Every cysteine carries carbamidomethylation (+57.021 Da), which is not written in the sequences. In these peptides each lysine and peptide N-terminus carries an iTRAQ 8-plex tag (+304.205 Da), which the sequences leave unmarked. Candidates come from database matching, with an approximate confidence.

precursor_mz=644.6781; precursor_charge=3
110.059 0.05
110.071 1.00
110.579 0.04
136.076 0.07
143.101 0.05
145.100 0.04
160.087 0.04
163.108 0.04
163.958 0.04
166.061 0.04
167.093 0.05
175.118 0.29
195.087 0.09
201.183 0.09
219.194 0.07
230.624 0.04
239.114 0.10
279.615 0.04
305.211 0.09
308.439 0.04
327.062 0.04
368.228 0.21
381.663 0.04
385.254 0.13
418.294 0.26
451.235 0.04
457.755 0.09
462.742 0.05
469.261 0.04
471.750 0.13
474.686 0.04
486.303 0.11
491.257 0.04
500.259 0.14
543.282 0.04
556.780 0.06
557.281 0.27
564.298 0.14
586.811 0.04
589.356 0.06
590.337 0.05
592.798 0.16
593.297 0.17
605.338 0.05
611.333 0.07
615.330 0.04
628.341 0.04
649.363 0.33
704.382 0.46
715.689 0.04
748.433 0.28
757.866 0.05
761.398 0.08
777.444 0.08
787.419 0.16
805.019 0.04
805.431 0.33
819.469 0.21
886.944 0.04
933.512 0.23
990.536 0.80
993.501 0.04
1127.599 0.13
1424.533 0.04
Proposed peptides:
- IGNDTHGNAVYTPLR, 99%
Modifications: only the fixed ones; Chemical formula: C77[13C]7H134N25[15N]O26; Monoisotopic mass: 1931.0168 Da; Error: -2.2 ppm; Explained intensity: 81%; Observed mass: 1931.012 Da; Order not fixed by the main ion series: G2-N3, P13-L14
Peak labels: Imm-H (110.071), Imm-Y (136.076), int. HG-CO (167.093), y1 (175.118), int. HG (195.087), int. TH (239.114), tag ion (305.211), y3-NH3 (368.228), y3 (385.254), b1 (418.294), b6-H2O^2 (462.742), b6^2 (471.750), y4 (486.303), b7-H2O^2 (491.257), b7^2 (500.259), b8^2 (557.281), y10^2 (564.298), b3 (589.356), b9^2 (592.798), b9^2+i (593.297), y5 (649.363), b4 (704.382), y6 (748.433), y14^2 (757.866), a5 (777.444), b5-H2O (787.419), b5 (805.431), y7 (819.469), y8 (933.512), y9 (990.536), y10 (1127.599)

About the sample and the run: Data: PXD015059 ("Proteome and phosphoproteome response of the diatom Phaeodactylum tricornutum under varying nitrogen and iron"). Biological source: Phaeodactylum tricornutum. Recorded for this sample: material: cells; fraction: fraction 2. The measurements were made on LTQ Orbitrap Velos.